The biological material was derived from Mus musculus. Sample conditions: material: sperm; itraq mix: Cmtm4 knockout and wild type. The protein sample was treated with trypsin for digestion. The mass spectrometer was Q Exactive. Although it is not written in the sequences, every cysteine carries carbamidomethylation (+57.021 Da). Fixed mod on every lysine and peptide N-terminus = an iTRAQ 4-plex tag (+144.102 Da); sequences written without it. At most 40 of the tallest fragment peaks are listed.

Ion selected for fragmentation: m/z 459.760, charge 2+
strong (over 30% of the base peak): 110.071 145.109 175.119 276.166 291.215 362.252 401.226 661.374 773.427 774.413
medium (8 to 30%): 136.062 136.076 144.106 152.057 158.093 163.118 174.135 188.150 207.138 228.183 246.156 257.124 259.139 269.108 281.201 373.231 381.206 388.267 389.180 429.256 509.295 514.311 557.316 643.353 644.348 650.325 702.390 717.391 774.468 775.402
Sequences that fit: {"GAQIETR": "almost certain, 98%"}
Modifications: only the fixed ones | Theoretical neutral mass: 917.5052 Da | Share of listed intensity explained: 34% | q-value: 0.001 | Protein: Ankyrin-1 (Ank1, Q02357) | Neutral mass: 917.505 Da | Order taken from the database: A2-Q3
Matched peaks: 145.11 (whole tag) | 158.09 (y1-NH3+) | 174.14 (a1+) | 175.12 (y1+) | 259.14 (y2-NH3+) | 276.17 (y2+) | 373.23 (a3+) | 401.23 (b3+) | 514.31 (b4+) | 643.35 (b5+) | 717.39 (y6+)